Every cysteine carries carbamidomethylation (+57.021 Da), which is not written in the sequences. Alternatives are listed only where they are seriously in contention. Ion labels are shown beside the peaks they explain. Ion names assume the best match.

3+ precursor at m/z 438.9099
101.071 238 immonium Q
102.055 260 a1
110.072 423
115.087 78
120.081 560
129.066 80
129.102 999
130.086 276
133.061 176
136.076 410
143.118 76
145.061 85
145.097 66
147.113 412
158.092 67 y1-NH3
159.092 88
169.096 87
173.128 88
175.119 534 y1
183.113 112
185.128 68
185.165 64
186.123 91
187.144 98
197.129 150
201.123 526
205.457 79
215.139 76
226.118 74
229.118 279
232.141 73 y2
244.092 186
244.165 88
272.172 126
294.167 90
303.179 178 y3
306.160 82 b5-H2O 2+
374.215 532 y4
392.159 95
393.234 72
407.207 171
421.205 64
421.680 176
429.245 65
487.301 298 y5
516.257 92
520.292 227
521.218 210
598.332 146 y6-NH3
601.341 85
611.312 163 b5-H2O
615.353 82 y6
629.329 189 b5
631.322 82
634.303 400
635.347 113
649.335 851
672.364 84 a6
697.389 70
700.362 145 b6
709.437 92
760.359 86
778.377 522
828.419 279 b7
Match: ERELTAQIAAGR, 0.99
PTMs: none
Molecular formula: C54H95N19O19
Mass error: +2.1 ppm
Share of listed intensity explained: 26%
Protein match: ATP-binding cassette sub-family F member 3 (ABCF3, Q9NUQ8)
Residues: 268-279
Species: Homo sapiens
Residues whose order the peaks leave open: E1-T5

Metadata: Taxon: Homo sapiens. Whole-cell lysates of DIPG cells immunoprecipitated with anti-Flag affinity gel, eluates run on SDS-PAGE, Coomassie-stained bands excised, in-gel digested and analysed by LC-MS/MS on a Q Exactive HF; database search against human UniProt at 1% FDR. Recorded for this sample: material: anti-Flag immunoprecipitate from whole-cell lysate; extract: Flag affinity pull-down, SDS-PAGE gel bands. The digest was prepared with trypsin. Fragmentation was carried out by HCD, with Q Exactive HF as the instrument.